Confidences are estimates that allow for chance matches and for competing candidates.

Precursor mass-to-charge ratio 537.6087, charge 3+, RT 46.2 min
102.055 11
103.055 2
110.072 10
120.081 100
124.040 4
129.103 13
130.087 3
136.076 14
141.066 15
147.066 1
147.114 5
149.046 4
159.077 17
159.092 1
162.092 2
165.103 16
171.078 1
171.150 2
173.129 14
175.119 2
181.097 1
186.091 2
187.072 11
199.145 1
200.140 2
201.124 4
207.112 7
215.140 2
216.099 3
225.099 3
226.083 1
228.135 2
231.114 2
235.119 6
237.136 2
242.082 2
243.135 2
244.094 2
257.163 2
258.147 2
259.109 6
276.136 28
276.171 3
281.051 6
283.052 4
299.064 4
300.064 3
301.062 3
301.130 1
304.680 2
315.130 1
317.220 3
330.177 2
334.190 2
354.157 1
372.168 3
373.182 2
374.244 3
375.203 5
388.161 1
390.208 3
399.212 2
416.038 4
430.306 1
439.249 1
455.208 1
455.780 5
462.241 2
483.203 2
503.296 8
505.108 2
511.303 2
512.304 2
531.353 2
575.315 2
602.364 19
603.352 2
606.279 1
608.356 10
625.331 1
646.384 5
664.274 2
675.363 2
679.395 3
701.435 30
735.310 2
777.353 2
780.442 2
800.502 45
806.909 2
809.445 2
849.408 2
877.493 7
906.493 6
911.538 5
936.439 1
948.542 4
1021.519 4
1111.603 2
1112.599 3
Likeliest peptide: NEAFKDPYDTLGLK
Est. probability: 99%
Error: +3.4 ppm; Share of listed intensity explained: 31%; Bond coverage: 11 of 13; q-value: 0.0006; Source protein: DnaJ homolog 1, mitochondrial (MDJ1, P35191); Measured neutral mass: 1609.804 Da; Termini: one end was not made by the enzyme; Residues the ladder does not order: N1-E2, G12-L13
Interpreted peaks:
102.055,imm E
120.081,imm F
129.103,y1-H2O
130.087,y1-NH3
136.076,imm Y
147.114,y1
216.099,a2
226.083,b2-H2O
244.094,b2
315.130,b3
317.220,y3
430.306,y4
531.353,y5
575.315,y10²⁺
646.384,y6
675.363,y12-H2O²⁺
809.445,y7
906.493,y8
1021.519,y9

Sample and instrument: Species: Saccharomyces cerevisiae. Sample conditions: material: mitochondria; genotype: fmp40 deletion; method: Orbitrap Exploris 480, DDA positive mode. For digestion, trypsin was used. The peptide ions were fragmented by HCD.